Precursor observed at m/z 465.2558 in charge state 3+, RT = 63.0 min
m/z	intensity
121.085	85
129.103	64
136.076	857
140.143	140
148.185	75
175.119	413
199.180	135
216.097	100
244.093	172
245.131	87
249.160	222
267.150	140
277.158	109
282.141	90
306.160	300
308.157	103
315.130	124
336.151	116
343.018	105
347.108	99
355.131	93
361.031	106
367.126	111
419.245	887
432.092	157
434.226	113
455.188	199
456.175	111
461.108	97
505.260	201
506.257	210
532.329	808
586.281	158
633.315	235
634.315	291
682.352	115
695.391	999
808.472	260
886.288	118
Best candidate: NEASALLYLLMR, probability 99%
Modified residues: none
Chemical formula: C62H104N16O18S
Error: +1.5 ppm
Share of listed intensity explained: 62%
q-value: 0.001
Protein match: Dedicator of cytokinesis protein 11 (DOCK11, Q5JSL3)
Position in protein: 1499-1510
Fragment annotation: 136.076 imm(Y) | 175.119 y1 | 216.097 a2 | 244.093 b2 | 245.131 int. LM | 306.160 y2 | 315.130 b3 | 419.245 y3 | 455.188 b5-18 | 456.175 b5-17 | 532.329 y4 | 586.281 b6 | 695.391 y5 | 808.472 y6

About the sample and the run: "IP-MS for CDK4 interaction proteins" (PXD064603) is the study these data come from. Source species: Homo sapiens. Conditions of this sample: strain: HEK-293T; material: cells; genotype: Flag empty vector; treatment: anti-Flag immunoprecipitation; time: 48 h after transfection; extract: Flag M2-agarose pull-down, SDS-PAGE. The proteins underwent trypsin digestion. MS2 spectra: HCD, acquired on Orbitrap Fusion Lumos.